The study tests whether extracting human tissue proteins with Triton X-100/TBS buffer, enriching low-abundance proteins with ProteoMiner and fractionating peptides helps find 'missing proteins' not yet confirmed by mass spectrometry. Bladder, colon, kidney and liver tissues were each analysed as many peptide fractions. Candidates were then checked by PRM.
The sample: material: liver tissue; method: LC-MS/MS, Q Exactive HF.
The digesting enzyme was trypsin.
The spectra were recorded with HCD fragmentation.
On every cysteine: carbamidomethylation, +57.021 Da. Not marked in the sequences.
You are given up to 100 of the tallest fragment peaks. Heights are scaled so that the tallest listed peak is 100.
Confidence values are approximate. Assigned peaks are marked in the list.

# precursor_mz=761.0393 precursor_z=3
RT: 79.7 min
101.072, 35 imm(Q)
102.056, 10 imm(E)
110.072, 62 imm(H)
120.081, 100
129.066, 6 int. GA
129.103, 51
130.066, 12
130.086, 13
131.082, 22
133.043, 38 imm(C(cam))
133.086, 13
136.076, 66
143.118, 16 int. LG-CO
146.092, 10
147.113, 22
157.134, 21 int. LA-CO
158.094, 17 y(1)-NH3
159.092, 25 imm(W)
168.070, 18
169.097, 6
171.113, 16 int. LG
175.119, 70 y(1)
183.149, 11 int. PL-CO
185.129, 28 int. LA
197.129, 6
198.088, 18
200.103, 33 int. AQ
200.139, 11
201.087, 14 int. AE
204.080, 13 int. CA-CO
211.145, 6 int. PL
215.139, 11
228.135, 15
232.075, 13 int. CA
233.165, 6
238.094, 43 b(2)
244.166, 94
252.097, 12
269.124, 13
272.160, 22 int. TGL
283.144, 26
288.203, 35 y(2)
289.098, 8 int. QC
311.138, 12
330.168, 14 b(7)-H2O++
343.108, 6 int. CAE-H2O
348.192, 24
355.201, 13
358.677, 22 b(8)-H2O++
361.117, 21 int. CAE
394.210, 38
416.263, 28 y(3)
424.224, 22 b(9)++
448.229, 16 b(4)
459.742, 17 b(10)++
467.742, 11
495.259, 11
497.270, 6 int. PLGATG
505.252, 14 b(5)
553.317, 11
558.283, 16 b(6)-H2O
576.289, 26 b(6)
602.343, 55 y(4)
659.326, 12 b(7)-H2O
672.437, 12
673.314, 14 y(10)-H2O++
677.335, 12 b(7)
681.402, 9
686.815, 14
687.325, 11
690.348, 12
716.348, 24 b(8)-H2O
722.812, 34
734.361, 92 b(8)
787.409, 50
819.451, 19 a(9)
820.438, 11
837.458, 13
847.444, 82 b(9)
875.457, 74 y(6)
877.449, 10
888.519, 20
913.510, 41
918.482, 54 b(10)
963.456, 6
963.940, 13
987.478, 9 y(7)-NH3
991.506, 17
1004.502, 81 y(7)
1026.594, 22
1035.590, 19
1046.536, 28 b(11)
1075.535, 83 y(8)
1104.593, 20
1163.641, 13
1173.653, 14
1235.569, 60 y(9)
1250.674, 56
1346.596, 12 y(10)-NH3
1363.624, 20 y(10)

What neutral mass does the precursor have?
(m/z − 1.00728) × 3 = 2280.096 Da.

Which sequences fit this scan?
#1 (+43.01)-GHPLGATGLAQCAELCWQLR [high]

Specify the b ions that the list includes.
b2, b4, b5, b6, b7, b8, b9, b10 and b11.

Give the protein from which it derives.
Sterol carrier protein 2 (SCP2, P22307), residues 354 to 373.